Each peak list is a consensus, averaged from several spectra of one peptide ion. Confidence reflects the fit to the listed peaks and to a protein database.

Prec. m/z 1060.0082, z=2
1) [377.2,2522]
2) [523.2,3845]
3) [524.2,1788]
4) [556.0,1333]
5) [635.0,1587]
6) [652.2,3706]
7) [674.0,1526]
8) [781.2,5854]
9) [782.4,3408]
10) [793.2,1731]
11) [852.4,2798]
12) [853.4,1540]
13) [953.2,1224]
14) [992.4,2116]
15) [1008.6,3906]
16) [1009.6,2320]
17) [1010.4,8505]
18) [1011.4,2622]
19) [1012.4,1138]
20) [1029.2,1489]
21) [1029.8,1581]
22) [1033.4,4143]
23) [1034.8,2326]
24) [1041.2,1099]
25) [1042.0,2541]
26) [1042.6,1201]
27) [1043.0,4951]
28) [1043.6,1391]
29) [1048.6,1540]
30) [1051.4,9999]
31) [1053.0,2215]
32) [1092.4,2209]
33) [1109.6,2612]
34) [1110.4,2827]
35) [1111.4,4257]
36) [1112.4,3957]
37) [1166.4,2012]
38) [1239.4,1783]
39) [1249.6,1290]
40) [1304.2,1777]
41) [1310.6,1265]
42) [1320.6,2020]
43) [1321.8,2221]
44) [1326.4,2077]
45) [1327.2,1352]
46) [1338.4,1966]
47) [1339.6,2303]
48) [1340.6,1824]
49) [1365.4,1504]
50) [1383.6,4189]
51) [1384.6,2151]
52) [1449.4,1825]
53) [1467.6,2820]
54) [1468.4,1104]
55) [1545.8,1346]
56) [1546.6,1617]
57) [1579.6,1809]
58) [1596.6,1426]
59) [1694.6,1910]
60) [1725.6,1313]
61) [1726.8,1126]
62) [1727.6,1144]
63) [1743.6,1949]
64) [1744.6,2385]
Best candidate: NIVVFYGSQTGTAEEFSNR, probability 99%
Modifications: none
Molecular formula: C93H139N25O32
Calculated monoisotopic mass: 2118.0018 Da
Share of listed intensity explained: 50%
Bonds covered: 11 of 18
Peak labels: 1010.4 (y9), 781.2 (y6), 1111.4 (y10), 1383.6 (y13), 1008.6 (b9), 523.2 (y4), 652.2 (y5), 1467.6 (b14), 852.4 (y7 or a8), 1011.4 (y9 13C), 1109.6 (b10), 1744.6 (b16 13C), 1009.6 (b9 13C), 1092.4 (b10-NH3), 1384.6 (y13 13C), 992.4 (y9-H2O), 1326.4 (y12), 1320.6 (b13-H2O), 1166.4 (b11), 1743.6 (b16), 1579.6 (b15-NH3), 524.2 (y4 13C), 1239.4 (y11), 793.2 (b7), 1546.6 (y14), 1596.6 (b15), 1249.6 (b12-H2O), 953.2 (y8), 1468.4 (b14 13C)

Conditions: This one is from Danio rerio. Fragmentation was done with CID. Fragment tolerance: 0.5 m/z.